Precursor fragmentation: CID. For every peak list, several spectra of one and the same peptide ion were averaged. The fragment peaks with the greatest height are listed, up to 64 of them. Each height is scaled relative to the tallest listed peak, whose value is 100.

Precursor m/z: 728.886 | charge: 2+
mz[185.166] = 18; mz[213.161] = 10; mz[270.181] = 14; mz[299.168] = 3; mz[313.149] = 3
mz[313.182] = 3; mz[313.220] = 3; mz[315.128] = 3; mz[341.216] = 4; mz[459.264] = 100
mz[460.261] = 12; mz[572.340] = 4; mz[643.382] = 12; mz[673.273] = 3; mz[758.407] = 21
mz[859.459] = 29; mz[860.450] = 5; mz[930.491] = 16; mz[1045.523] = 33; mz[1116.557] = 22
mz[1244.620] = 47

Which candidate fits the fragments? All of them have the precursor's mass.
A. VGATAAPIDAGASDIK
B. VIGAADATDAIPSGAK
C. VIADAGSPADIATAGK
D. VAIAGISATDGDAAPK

Which one? B, VIGAADATDAIPSGAK. The number of matched b and y ions is 0 for A, 12 for B, 3 for C and 1 for D.

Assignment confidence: firm
Assignments:
459.264 → y5
572.340 → y6
643.382 → y7
758.407 → y8
859.459 → y9
930.491 → y10
1045.523 → y11
1116.557 → y12
1244.620 → y14
213.161 → b2
270.181 → b3
341.216 → b4
185.166 → a2
313.220 → a4
313.149 → PSGA internal
315.128 → GAAD internal
460.261 → y5 13C
860.450 → y9 13C